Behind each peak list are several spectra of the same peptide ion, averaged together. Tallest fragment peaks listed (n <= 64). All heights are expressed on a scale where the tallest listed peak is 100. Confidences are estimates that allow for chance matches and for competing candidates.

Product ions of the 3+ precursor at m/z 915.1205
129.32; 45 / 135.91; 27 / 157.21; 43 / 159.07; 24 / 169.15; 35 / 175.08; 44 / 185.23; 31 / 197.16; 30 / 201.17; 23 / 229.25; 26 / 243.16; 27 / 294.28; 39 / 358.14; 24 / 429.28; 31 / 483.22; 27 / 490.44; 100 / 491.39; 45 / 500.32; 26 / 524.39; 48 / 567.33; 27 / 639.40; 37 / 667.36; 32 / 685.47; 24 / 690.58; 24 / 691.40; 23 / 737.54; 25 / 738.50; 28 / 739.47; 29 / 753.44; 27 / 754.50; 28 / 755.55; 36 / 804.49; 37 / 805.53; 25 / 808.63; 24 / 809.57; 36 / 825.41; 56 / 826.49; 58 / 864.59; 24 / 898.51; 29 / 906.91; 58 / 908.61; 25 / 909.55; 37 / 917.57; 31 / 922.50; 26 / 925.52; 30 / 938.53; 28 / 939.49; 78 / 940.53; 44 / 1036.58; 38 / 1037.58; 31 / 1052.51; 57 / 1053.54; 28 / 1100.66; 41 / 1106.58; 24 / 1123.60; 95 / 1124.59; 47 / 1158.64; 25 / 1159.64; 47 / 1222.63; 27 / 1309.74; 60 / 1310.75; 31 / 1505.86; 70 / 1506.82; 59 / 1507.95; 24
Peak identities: 175.08 -> y1+ +R, 197.16 -> y3++ +AF, 524.39 -> y4+ +M, 639.40 -> y5+ +D, 825.41 -> y7+ +GE, 939.49 -> y8+ +N, 1052.51 -> y9+ +I, 1123.60 -> y10+ +A, 1222.63 -> y11+ +V, 1309.74 -> y12+ +S, 1505.86 -> y14+ +PV, 753.44 -> y14++, 229.25 -> b2+ +NN, 358.14 -> b3+ +E, 429.28 -> b4+ +A, 500.32 -> b5+ +A, 755.55 -> b8+ +LAA, 826.49 -> b9+ +A, 925.52 -> b10+ +V, 157.21 -> y1-H2O+, 922.50 -> y8-NH3+, 1106.58 -> y10-NH3+, 483.22 -> b5-NH3+, 667.36 -> b7-NH3+, 738.50 -> b8-NH3+, 908.61 -> b10-NH3+, 201.17 -> a2+, 808.63 -> y15-H2O++ or b9-H2O+, 909.55 -> precursor-H2O+++, 940.53 -> y8+ 13C, 1053.54 -> y9+ 13C, 1124.59 -> y10+ 13C, 1310.75 -> y12+ 13C, 1506.82 -> y14+ 13C
Top hit: NNEAALAAAVANQPVSVAINGEDMAFR
Confidence: 99%
Modifications: none
Molecular formula: C116H187N35O40S
Matched intensity: 57%
Cleavages seen: 18 of 26

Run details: The biological material was derived from Zea mays. Fragmentation | HCD. Low-resolution MS/MS; allow 0.5 m/z on fragment masses.